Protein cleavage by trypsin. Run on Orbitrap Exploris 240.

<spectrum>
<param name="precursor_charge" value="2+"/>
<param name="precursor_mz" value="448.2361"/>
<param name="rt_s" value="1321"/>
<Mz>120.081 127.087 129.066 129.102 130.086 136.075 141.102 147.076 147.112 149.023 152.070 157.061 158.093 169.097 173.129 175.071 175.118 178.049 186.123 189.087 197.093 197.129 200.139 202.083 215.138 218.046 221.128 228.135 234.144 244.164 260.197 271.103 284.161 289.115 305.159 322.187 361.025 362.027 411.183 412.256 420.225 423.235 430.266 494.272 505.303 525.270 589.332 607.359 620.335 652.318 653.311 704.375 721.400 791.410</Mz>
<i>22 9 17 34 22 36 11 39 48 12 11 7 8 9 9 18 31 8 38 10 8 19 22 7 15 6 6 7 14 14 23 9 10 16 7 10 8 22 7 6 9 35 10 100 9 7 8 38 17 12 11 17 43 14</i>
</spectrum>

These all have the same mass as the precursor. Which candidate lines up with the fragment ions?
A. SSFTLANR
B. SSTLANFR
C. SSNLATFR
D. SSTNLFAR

Best fit: C
Series b and y, matched ions: 3 for A, 4 for B, 8 for C and 3 for D.

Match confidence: very strong
Peak annotations: 120.081: imm. F | 147.076: a2 | 157.061: b2-H2O | 158.093: y1-NH3 | 175.071: b2 | 175.118: y1 | 200.139: int NL-CO | 202.083: int SN | 228.135: int NL | 271.103: b3-H2O | 289.115: b3 | 305.159: y2-NH3 | 322.187: y2 | 423.235: y3 | 494.272: y4 | 607.359: y5 | 704.375: y6-NH3 | 721.400: y6 | 791.410: y7-NH3